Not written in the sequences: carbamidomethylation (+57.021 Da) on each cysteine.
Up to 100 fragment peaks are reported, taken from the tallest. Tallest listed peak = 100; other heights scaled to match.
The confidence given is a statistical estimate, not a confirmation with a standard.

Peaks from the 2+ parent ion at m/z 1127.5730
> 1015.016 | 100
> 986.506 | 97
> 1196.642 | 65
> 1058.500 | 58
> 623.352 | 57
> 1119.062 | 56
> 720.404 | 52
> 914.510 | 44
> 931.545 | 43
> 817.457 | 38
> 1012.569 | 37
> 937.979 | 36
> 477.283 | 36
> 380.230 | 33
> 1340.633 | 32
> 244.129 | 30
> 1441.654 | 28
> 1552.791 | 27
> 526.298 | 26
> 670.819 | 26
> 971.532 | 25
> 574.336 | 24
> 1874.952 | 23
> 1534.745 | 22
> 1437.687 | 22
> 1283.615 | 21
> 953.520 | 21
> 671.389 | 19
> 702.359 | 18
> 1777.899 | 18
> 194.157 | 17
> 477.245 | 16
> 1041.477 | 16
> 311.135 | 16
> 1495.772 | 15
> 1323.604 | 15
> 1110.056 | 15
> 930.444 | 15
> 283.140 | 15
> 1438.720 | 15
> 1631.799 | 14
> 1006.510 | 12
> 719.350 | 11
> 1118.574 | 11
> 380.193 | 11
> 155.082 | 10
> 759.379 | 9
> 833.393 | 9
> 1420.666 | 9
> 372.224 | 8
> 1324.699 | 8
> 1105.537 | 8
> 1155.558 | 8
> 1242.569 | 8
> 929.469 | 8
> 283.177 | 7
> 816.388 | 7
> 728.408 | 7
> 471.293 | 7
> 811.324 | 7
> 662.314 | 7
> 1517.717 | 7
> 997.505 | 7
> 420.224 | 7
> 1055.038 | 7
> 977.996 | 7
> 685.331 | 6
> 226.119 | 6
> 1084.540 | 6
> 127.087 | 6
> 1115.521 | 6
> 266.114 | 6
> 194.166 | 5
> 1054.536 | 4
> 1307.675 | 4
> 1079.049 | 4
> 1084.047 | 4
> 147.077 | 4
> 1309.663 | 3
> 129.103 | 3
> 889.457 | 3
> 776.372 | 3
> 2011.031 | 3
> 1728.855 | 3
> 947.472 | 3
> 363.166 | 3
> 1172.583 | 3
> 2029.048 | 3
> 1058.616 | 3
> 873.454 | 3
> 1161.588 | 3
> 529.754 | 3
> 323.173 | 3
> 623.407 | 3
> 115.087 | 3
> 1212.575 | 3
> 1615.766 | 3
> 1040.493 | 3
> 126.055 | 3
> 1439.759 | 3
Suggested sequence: PQGPPPQGGNQPQGPPPPPGKPQ
Conf.: secure
Alternative assignments: nothing close
Chemical formula: C100H152N30O30; Theoretical neutral mass: 2253.1291 Da; Precursor error: +1.1 ppm; Order taken from the database: P6-Q7, G9-N10, P19-G20
Assigned peaks:
GP-CO internal: 127.087
y1: 147.077
GP internal: 155.082
b2: 226.119
y2: 244.129
b3-NH3: 266.114
b3: 283.140
PGK internal: 283.177
PPQ internal: 323.173
b4-NH3: 363.166
y3: 372.224
b4: 380.193
PPGK internal: 380.230
PPPQ internal: 420.224
b5: 477.245
PPPGK internal: 477.283
y5: 526.298
PPPPGK internal: 574.336
y6: 623.352
b7-NH3: 685.331
b7: 702.359
y7: 720.404
b8: 759.379
y8: 817.457
y18²⁺: 889.457
y9: 914.510
y19-NH3²⁺: 929.469
b10: 930.444
y19²⁺: 937.979
y10: 971.532
y20-NH3²⁺: 977.996
y20²⁺: 986.506
b21-NH3²⁺: 997.505
y21-NH3²⁺: 1006.510
y21²⁺: 1015.016
b11-H2O: 1040.493
b11-NH3: 1041.477
b22²⁺: 1054.536
b22²⁺ isotope: 1055.038
b11: 1058.500
y22²⁺: 1079.049
precursor-H2O²⁺: 1118.574
precursor-NH3²⁺: 1119.062
b12: 1155.558
y12: 1196.642
b13: 1283.615
y13-NH3: 1307.675
b14-NH3: 1323.604
y13: 1324.699
b14: 1340.633
b15-NH3: 1420.666
b15: 1437.687
y15: 1495.772
b16-NH3: 1517.717
b16: 1534.745
y16: 1552.791
b17: 1631.799
b18: 1728.855
y18: 1777.899
y19: 1874.952
b21: 2011.031

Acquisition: Sampled organism(s): Homo sapiens. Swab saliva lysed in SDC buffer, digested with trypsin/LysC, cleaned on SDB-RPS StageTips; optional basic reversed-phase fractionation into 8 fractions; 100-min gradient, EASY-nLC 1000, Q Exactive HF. Peptides were fragmented with HCD.